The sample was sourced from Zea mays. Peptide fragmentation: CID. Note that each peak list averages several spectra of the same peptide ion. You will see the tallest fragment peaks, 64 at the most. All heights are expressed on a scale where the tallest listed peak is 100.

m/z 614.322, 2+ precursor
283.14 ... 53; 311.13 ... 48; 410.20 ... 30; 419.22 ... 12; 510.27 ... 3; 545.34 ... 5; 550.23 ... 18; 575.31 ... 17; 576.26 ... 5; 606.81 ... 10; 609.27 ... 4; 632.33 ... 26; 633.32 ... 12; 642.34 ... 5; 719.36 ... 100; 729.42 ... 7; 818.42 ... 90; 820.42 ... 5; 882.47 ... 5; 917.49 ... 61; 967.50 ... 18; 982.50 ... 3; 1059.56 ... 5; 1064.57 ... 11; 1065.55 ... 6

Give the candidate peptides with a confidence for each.
YFVVSGGVASNK [confident, 99%]

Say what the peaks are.
283.14 -> a2, 311.13 -> b2, 410.20 -> b3, 419.22 -> y4, 575.31 -> y6, 632.33 -> y7, 633.32 -> y7+i, 719.36 -> y8, 818.42 -> y9, 917.49 -> y10, 967.50 -> b10, 1064.57 -> y11

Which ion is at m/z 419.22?
The signal at m/z 419.22 corresponds to y4, namely the last 4 residues (ASNK), charge 1+.

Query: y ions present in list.
y4, y6, y7, y8, y9, y10 and y11.

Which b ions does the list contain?
b2, b3 and b10.